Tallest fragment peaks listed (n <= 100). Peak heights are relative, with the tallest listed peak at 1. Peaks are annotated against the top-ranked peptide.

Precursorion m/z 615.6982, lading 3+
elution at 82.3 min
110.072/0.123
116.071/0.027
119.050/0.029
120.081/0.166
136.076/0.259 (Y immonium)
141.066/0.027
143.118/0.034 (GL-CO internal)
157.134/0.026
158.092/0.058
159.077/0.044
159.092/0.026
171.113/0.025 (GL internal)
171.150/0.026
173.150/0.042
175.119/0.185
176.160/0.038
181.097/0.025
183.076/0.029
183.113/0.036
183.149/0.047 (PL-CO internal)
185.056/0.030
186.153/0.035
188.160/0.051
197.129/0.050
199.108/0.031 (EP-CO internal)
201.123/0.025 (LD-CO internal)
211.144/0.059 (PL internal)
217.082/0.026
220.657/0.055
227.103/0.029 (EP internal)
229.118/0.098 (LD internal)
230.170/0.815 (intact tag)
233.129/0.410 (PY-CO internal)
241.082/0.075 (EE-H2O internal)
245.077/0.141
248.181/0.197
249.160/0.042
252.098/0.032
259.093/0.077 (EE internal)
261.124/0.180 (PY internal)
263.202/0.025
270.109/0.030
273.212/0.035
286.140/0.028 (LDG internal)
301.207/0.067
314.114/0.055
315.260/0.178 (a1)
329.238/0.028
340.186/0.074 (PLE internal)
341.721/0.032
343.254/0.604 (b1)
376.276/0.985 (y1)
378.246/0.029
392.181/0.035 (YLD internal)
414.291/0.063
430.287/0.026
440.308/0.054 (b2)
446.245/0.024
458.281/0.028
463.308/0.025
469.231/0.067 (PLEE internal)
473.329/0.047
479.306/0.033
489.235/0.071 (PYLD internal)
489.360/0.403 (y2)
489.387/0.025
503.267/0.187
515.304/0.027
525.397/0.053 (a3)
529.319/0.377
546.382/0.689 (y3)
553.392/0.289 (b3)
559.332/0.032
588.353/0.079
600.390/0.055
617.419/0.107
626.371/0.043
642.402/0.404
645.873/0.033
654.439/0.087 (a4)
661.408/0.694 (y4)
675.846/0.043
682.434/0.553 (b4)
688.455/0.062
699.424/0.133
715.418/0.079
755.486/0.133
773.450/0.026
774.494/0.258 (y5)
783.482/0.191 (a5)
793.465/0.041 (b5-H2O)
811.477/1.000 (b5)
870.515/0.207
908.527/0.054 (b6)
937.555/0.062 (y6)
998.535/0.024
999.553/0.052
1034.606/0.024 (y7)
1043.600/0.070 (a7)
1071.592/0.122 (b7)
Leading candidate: (tmt)-LPLEEPYLDGLK(tmt)
Reliability: high
Could also be: none found
PTMs: a TMT 6/10/11-plex tag on the N-terminus and a TMT 6/10/11-plex tag on K12
Elemental formula: C81[13C]8H143N15[15N]2O24
Calculated monoisotopic mass: 1844.0701 Da
Intensity explained: 68%
Backbone bonds with an ion: 11 of 11
Observed mass: 1844.073 Da
Order not fixed by the main ion series: none

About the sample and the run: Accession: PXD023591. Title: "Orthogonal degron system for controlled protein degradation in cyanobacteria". Taxon: Synechococcus elongatus PCC 7942 = FACHB-805. Conditions of this sample: strain: PCC 7942; method: TMT labelling, nanoLC-MS/MS Q Exactive HF-X, HCD DDA; mixed conditions: uninduced, 2 h induced, 4 h induced degron system (3 replicates each). Cleaved with trypsin.